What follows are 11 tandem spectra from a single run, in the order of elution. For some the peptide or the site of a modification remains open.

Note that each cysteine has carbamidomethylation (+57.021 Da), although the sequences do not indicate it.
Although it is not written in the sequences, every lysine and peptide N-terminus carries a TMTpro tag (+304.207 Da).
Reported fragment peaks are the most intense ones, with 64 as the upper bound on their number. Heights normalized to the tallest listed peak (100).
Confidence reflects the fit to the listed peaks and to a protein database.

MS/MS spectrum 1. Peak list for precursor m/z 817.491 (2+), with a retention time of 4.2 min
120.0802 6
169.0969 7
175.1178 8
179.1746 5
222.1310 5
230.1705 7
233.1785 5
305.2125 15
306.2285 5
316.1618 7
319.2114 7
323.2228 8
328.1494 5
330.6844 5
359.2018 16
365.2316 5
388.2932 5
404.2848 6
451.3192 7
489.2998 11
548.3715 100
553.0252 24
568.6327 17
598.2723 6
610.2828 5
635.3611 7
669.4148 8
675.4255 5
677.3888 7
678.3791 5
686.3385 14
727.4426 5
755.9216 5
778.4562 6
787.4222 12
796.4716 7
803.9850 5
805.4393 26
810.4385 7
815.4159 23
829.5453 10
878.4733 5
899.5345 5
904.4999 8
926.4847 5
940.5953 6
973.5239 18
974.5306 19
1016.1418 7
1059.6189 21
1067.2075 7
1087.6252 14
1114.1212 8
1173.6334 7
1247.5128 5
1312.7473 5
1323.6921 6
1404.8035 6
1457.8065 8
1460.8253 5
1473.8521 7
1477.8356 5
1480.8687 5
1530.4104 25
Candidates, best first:
1. PSSTQPALPK | 0.99
Backbone bonds with an ion: 5 of 9 | Cleavage: one end was not made by the enzyme
Labelled peaks:
y1: 451.3192
y2: 548.3715
y5: 829.5453
b2: 489.2998
b5: 805.4393
b7: 973.5239
b5-18: 787.4222
whole tag: 305.2125
b7 isotope: 974.5306

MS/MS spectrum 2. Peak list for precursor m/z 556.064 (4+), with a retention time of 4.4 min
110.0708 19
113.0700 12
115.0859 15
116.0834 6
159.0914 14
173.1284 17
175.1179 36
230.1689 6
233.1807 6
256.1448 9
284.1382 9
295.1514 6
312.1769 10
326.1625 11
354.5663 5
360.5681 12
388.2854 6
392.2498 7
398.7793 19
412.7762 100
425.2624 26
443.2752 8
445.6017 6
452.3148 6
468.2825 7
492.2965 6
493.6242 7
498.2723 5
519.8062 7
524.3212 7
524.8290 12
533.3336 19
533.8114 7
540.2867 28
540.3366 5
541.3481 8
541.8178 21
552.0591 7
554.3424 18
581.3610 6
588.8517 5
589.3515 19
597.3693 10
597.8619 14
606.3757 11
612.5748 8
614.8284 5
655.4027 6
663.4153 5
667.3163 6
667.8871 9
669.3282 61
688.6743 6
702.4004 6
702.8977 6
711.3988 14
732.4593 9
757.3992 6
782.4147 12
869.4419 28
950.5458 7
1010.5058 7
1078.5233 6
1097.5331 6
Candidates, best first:
1. SKPWSRSIEDLHR via the M+2 peak | 0.90
Backbone bonds with an ion: 11 of 12
Labelled peaks:
y1: 175.1179
y2: 312.1769
y3: 425.2624
y4: 540.2867
y5: 669.3282
y6: 782.4147
y7: 869.4419
b1: 392.2498
b2(2+): 412.7762
b4(2+): 554.3424
b5(2+): 597.8619
y2-17: 295.1514
y5-18(2+): 326.1625
b5-18(2+): 588.8517
b5-17(2+): 589.3515
int. PW-28: 256.1448
int. PW: 284.1382
imm(H): 110.0708
imm(W): 159.0914

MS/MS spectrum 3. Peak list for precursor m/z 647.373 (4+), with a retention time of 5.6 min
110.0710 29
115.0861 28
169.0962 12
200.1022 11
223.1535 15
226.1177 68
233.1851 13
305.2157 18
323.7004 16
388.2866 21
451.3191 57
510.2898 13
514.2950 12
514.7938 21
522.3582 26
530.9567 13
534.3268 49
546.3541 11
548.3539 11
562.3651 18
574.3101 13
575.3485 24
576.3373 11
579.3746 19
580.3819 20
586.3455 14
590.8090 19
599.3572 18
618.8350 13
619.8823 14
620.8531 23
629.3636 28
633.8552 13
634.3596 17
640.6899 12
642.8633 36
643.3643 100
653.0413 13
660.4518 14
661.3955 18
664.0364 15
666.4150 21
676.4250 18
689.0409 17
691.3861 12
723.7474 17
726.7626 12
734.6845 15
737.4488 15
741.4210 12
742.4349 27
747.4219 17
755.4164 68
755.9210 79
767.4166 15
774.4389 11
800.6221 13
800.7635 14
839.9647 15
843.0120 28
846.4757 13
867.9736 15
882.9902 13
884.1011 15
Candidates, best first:
1. RPLSGPDVGTPQPAGLASGAK via the M+2 peak | 0.99
Backbone bonds with an ion: 10 of 20
Labelled peaks:
y1: 451.3191
y2: 522.3582
y3: 579.3746
y4: 666.4150
y5: 737.4488
b7(2+): 514.2950
b10(2+): 642.8633
b11(2+): 691.3861
b12(2+): 755.4164
b15(2+): 867.9736
b10-18(2+): 633.8552
b10-17(2+): 634.3596
int. PAG: 226.1177
whole tag: 305.2157
b7(2+) isotope: 514.7938
y3 isotope: 580.3819
b10(2+) isotope: 643.3643
b12(2+) isotope: 755.9210

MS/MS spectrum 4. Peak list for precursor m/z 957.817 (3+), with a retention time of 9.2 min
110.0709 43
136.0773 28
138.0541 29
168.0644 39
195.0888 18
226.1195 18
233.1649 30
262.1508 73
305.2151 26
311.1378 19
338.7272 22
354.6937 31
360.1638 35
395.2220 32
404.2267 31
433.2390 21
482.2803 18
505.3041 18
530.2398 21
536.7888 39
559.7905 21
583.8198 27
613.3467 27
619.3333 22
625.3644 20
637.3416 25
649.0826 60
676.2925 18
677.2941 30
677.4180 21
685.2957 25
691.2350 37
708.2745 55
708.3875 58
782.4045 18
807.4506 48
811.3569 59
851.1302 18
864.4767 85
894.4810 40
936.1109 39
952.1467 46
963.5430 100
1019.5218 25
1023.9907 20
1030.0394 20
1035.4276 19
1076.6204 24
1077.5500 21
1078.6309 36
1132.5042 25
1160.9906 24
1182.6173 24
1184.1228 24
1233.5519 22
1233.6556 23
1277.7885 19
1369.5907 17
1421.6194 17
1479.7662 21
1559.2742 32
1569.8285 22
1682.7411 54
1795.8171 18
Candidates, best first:
1. SGSTAVGVLISPQHTYFINCGDSR via the M+1 peak | 0.85
Backbone bonds with an ion: 9 of 23
Labelled peaks:
y2: 262.1508
y6: 708.2745
y11: 1369.5907
y11(2+): 685.2957
b4: 637.3416
b5: 708.3875
b6: 807.4506
b7: 864.4767
b8: 963.5430
b9: 1076.6204
y6-17: 691.2350
y11-18(2+): 676.2925
y18-17(2+): 1023.9907
b4-18: 619.3333
imm(H): 110.0709
imm(Y): 136.0773
whole tag: 305.2151

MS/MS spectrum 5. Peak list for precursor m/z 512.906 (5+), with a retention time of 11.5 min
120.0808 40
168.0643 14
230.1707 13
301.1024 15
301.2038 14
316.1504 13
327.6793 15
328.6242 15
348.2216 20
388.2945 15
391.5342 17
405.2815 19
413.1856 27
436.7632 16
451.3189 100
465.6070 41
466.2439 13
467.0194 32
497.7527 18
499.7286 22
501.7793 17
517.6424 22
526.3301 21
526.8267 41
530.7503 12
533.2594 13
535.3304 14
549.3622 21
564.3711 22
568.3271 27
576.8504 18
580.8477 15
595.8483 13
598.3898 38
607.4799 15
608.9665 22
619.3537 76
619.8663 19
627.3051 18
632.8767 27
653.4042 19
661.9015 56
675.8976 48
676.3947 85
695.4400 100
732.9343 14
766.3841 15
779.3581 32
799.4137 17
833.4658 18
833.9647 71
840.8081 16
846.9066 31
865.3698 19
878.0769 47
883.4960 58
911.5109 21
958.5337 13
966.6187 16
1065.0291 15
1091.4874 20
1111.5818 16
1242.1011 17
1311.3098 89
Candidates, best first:
1. KAQDEGLLSDVVPFK via the M+2 peak | 0.99
Backbone bonds with an ion: 8 of 14
Labelled peaks:
y1: 451.3189
y2: 598.3898
y3: 695.4400
y3(2+): 348.2216
y14(2+): 911.5109
b4(2+): 526.3301
b6(2+): 619.3537
b7(2+): 675.8976
b10(2+): 833.4658
int. LSD: 316.1504
imm(F): 120.0808
b4(2+) isotope: 526.8267
b7(2+) isotope: 676.3947
b10(2+) isotope: 833.9647

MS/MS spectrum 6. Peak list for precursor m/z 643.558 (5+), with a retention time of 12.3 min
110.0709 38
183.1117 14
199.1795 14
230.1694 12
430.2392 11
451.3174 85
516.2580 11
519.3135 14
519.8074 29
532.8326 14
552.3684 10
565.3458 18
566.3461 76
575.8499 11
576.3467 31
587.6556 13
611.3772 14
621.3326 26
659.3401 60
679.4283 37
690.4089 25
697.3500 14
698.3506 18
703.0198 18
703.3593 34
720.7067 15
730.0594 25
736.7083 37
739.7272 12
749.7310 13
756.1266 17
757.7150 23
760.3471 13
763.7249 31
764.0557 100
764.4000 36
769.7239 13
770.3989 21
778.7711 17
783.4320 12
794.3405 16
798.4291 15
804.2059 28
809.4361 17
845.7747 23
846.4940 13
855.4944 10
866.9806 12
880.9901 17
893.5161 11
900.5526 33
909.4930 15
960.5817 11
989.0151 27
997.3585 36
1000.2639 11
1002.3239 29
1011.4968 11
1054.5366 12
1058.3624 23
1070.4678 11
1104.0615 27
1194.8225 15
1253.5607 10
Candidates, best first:
1. QGVTPLHLASQEGHTDMVTLLLDK via the M+2 peak | 0.99
Backbone bonds with an ion: 12 of 23
Labelled peaks:
y1: 451.3174
y2: 566.3461
y3: 679.4283
b4: 690.4089
b6: 900.5526
b7(2+): 519.3135
b8(2+): 575.8499
b9(2+): 611.3772
b12(2+): 783.4320
b16(3+): 659.3401
b17(3+): 703.0198
b19(3+): 769.7239
imm(H): 110.0709
b8(2+) isotope: 576.3467
b17(3+) isotope: 703.3593

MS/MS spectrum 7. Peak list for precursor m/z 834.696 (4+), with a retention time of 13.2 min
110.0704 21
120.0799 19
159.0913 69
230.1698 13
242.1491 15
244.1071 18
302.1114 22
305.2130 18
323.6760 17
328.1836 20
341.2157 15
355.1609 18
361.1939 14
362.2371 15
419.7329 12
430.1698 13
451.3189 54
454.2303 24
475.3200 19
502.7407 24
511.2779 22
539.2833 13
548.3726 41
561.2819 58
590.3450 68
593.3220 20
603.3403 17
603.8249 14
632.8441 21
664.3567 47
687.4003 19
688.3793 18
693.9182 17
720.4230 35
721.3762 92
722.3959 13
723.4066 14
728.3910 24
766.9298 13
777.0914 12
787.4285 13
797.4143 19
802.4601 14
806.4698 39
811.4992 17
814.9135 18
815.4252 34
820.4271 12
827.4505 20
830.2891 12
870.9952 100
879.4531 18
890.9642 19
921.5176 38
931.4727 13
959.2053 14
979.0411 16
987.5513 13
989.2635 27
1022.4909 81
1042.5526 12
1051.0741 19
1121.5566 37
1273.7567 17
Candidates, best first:
1. GSGSAGWDVIQMTPQEIAVNLRPGDK via the M+1 peak | 0.99
Backbone bonds with an ion: 13 of 25
Labelled peaks:
y1: 451.3189
y4: 720.4230
y9: 1273.7567
y10(2+): 693.9182
y13(2+): 870.9952
y14(2+): 921.5176
y16(2+): 1051.0741
b1: 362.2371
b4: 593.3220
b5: 664.3567
b6: 721.3762
b8: 1022.4909
b9: 1121.5566
y16-17(2+): 1042.5526
int. VIQ: 341.2157
int. PQE: 355.1609
int. AGWD: 430.1698
int. PQEIA: 539.2833
imm(W): 159.0913
whole tag: 305.2130

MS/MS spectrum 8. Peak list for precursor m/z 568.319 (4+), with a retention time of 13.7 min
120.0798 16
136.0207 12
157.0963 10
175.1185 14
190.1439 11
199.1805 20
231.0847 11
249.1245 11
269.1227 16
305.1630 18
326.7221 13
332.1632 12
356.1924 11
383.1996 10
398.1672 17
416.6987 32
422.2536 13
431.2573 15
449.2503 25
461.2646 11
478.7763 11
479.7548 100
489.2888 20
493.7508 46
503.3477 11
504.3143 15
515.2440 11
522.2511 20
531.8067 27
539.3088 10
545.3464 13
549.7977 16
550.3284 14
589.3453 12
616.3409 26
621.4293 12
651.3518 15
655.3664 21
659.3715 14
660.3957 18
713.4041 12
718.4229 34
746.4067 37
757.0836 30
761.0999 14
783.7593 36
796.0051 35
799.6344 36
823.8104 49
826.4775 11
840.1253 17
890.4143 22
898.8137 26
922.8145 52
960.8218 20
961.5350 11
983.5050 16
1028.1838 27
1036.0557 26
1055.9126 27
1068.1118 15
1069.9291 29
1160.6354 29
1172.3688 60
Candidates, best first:
1. IAAEHCIPLLTSLLEER via the M+1 peak | 0.45
Labelled peaks:
y1: 175.1185
y5: 659.3715
y6: 746.4067
b5: 826.4775
b6(2+): 493.7508
b9(2+): 655.3664
y12-18(2+): 713.4041
parent(3+): 757.0836

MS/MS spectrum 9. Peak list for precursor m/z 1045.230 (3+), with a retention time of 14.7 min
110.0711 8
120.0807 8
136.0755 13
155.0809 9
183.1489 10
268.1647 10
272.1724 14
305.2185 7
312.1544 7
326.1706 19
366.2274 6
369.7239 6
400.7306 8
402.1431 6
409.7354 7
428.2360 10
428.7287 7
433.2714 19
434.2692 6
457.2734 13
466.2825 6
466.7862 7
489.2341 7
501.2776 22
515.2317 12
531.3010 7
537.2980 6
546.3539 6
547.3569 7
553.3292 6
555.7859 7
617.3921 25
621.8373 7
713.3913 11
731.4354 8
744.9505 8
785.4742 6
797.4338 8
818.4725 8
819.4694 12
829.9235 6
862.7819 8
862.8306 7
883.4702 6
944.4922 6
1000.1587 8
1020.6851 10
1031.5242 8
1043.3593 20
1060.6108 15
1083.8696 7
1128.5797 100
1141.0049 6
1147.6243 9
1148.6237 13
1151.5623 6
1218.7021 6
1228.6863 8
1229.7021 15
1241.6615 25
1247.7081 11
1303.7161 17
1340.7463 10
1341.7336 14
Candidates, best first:
1. QLANSLESVGPIDYVLPSCGIIASAPR via the M+2 peak | 0.99
Backbone bonds with an ion: 14 of 26
Labelled peaks:
y2: 272.1724
y5: 501.2776
y9: 944.4922
y10: 1031.5242
y11: 1128.5797
y12: 1241.6615
y13: 1340.7463
y25(3+): 862.7819
b1: 433.2714
b2: 546.3539
b3: 617.3921
b4: 731.4354
b5: 818.4725
b8: 1147.6243
b10: 1303.7161
y11-18(2+): 555.7859
b9-18: 1228.6863
int. GP: 155.0809
int. GPI: 268.1647
int. PID: 326.1706
int. PSCG: 402.1431
int. PIDY: 489.2341
imm(Y): 136.0755
b2 isotope: 547.3569
b5 isotope: 819.4694
b8 isotope: 1148.6237

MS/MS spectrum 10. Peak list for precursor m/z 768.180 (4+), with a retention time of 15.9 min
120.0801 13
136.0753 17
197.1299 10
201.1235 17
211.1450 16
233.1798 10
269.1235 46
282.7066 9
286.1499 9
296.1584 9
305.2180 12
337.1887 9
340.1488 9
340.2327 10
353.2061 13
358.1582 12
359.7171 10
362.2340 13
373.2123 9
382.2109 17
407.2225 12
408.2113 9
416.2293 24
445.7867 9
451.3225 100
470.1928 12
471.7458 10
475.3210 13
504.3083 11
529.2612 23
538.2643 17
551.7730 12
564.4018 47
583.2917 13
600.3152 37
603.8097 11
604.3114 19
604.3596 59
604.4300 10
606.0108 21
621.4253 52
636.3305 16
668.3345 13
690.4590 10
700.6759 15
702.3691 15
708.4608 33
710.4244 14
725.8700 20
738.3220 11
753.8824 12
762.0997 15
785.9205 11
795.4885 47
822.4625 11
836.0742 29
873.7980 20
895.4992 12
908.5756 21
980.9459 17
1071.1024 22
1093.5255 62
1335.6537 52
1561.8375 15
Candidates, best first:
1. GIETGSEDLEILPNGLAFISSGLK via the M+1 peak | 0.98
Backbone bonds with an ion: 12 of 23
Labelled peaks:
y1: 451.3225
y2: 564.4018
y2(2+): 282.7066
y3: 621.4253
y4: 708.4608
y5: 795.4885
y6: 908.5756
b1: 362.2340
b2: 475.3210
b3: 604.3596
b8: 1093.5255
b10: 1335.6537
b12: 1561.8375
y4-18: 690.4590
y6-18(2+): 445.7867
int. IS: 201.1235
int. LP: 211.1450
int. PNG: 269.1235
int. EDL-18: 340.1488
int. EDL: 358.1582
int. LPNG: 382.2109
int. PNGLAF: 600.3152
imm(F): 120.0801

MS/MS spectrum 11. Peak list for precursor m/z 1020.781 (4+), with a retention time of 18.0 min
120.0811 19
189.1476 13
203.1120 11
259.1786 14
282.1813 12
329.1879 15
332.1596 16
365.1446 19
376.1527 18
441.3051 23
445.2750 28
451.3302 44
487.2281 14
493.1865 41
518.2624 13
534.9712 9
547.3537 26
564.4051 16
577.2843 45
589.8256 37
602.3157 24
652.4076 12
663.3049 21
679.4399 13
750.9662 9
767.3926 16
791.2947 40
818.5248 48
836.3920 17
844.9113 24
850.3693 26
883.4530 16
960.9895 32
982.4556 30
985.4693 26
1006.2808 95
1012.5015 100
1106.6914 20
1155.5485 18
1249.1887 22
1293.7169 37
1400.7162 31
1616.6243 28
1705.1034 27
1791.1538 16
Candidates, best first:
1. QCDQFVAEYEPVLIEILVEVMDPSFVCLK via the M+1 peak | 0.60
Labelled peaks:
y2: 564.4051
y9: 1400.7162
b4: 836.3920
imm(F): 120.0811

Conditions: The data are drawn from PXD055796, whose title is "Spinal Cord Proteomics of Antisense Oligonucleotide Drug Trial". Source species: Homo sapiens. Sample details: run type: fraction series; material: spinal cord tissue; extract: high-pH reversed-phase peptide fraction; fraction: 05. The proteins were cleaved with trypsin. Mass spectrometer Orbitrap Astral, fragmentation HCD.